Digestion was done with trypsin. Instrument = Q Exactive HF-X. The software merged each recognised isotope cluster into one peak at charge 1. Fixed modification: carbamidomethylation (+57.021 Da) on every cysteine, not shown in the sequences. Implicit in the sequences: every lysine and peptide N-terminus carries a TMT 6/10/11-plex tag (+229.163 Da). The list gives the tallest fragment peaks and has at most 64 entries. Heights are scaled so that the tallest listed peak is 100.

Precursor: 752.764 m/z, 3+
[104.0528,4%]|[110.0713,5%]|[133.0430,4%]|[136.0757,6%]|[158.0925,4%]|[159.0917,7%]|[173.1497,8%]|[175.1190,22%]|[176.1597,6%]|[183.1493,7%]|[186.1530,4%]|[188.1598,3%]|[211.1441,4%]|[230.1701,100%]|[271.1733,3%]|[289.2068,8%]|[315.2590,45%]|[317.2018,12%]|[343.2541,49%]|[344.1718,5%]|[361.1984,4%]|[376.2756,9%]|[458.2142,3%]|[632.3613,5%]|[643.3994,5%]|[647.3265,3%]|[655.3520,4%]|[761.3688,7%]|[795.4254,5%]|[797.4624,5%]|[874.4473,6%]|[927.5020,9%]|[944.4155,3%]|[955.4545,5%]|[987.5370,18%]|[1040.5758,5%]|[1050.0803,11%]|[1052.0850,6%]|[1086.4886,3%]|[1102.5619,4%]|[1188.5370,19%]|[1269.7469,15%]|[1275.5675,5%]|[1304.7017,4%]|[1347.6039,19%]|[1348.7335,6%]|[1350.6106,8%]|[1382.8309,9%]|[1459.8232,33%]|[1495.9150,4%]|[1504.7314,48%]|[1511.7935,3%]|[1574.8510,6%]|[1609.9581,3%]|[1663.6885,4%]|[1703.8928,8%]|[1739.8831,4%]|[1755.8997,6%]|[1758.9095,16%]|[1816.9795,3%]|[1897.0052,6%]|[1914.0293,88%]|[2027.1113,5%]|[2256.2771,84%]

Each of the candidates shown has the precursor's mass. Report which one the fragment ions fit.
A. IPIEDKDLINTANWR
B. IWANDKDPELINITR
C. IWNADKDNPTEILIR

The peptide is IPIEDKDLINTANWR (A). Compare the matched b and y ions: 18 for A, 3 for B and 3 for C.

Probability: 0.99
Matched peaks:
| m/z | ion |
|---|---|
| 175.1190 | y1 +R |
| 361.1984 | y2 +W |
| 647.3265 | y5 +TAN |
| 761.3688 | y6 +N |
| 874.4473 | y7 +I |
| 987.5370 | y8 +L |
| 1102.5619 | y9 +D |
| 1459.8232 | y10 +K |
| 1574.8510 | y11 +D |
| 1703.8928 | y12 +E |
| 1816.9795 | y13 +I |
| 1914.0293 | y14 +P |
| 343.2541 | b1 +I |
| 797.4624 | b5 |
| 1269.7469 | b7 +KD |
| 1382.8309 | b8 +L |
| 1495.9150 | b9 +I |
| 1609.9581 | b10 +N |
| 158.0925 | y1-NH3 |
| 344.1718 | y2-NH3 |
| 458.2142 | y3-NH3 |
| 1897.0052 | y14-NH3 |
| 315.2590 | a1 |
| 2256.2771 | precursor |
| 183.1493 | int. PI-CO |
| 211.1441 | int. PI |
| 927.5020 | int. PIEDKD |
| 159.0917 | imm(W) |
| 230.1701 | tag ion |